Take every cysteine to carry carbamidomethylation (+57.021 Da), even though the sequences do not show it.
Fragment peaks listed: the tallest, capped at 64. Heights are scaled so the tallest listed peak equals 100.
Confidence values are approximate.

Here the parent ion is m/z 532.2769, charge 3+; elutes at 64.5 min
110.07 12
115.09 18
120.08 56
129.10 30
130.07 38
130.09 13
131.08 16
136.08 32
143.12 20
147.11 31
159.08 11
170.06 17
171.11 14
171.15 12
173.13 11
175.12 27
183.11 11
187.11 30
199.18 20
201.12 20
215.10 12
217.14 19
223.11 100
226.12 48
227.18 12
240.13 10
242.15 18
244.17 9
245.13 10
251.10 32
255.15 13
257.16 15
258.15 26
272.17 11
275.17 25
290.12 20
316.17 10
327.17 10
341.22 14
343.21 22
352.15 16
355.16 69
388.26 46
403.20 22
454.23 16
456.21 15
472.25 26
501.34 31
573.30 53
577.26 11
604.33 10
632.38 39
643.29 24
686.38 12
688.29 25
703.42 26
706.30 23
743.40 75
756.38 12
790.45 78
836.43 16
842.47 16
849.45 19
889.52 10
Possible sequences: {"SYTPQEVSAMILQK": 0.99}
PTMs: none
Formula: C70H115N17O23S
Theoretical neutral mass: 1593.8072 Da
Matched intensity: 49%
Bonds covered: 11 of 13
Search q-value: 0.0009
From protein: Chaperone protein DnaK (dnaK, A0A857DFR9)
Residues: 85-98
Identified fragments:
y1	147.11
y2	275.17
y3	388.26
y4	501.34
y5	632.38
y6	703.42
y7	790.45
y8	889.52
b2	251.10
b3	352.15
b5	577.26
b6	706.30
y1-H2O	129.10
y1-NH3	130.09
y2-H2O	257.16
y2-NH3	258.15
b6-H2O	688.29
a2	223.11
internal SAM	290.12
internal AMI	316.17
internal TPQ	327.17
internal PQE	355.16
internal SAMI	403.20
internal PQEV	454.23
internal TPQE	456.21
immonium Y	136.08

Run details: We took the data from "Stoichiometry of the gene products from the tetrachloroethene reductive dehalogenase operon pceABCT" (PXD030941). The biological material was derived from Dehalobacter restrictus. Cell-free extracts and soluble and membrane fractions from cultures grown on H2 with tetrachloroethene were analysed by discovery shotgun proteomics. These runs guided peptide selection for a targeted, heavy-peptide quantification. Peptides were generated by digestion with trypsin. Peptides were fragmented with HCD and the spectra were recorded on Orbitrap Exploris 480.